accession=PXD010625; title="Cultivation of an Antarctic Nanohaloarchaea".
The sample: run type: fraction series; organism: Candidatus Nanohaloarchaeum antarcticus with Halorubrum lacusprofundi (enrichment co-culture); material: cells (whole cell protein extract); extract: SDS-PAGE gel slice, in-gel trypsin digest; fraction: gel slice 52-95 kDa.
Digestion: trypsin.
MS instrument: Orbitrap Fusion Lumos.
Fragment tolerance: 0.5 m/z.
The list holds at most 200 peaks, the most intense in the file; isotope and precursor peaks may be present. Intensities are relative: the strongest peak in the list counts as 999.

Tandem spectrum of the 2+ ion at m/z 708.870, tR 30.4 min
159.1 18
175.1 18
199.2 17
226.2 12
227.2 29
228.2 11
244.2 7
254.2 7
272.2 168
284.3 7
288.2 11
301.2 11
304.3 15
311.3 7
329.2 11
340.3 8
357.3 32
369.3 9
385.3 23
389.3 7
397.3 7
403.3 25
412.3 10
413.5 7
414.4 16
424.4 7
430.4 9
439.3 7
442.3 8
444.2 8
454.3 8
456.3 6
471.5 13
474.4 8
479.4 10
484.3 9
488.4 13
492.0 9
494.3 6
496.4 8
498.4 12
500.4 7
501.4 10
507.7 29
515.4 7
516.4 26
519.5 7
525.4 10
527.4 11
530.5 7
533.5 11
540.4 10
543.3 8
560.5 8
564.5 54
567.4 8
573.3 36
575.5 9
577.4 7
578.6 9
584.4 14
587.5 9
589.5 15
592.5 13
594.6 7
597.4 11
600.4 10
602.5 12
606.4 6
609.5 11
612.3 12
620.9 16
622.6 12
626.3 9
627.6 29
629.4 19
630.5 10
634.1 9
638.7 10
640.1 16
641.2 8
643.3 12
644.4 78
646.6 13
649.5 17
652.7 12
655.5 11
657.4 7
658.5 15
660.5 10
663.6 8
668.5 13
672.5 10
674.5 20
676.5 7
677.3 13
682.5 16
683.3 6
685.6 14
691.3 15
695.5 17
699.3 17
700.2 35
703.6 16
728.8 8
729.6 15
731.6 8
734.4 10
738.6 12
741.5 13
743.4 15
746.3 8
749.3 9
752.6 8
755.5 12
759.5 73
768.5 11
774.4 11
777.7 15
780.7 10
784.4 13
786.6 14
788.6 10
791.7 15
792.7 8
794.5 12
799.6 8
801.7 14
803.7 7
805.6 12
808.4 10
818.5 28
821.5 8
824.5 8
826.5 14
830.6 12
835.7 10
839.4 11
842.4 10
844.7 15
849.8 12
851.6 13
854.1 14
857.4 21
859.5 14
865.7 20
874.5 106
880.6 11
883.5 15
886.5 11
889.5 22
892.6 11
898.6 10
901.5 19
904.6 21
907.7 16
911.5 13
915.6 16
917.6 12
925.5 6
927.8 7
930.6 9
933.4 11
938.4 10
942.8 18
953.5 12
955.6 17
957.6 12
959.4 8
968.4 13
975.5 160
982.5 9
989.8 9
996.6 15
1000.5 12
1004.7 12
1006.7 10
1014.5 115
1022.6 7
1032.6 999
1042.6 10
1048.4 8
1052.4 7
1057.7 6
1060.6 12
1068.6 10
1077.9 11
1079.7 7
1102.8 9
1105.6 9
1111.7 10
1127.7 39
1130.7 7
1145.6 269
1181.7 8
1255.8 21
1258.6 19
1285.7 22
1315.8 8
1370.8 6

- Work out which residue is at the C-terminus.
  That is arginine (R).

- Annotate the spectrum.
  y3	403.3
y4	516.4
y5	644.4
y6	759.5
y7	874.5
y8	975.5
y9	1032.6
y10	1145.6
y10^2+	573.3
b3	272.2
b10	1014.5
y7-17	857.4
y10-18	1127.7
y10-18^2+	564.5
a4	357.3

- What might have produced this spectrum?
  TGLIGTDDQIVER [0.99]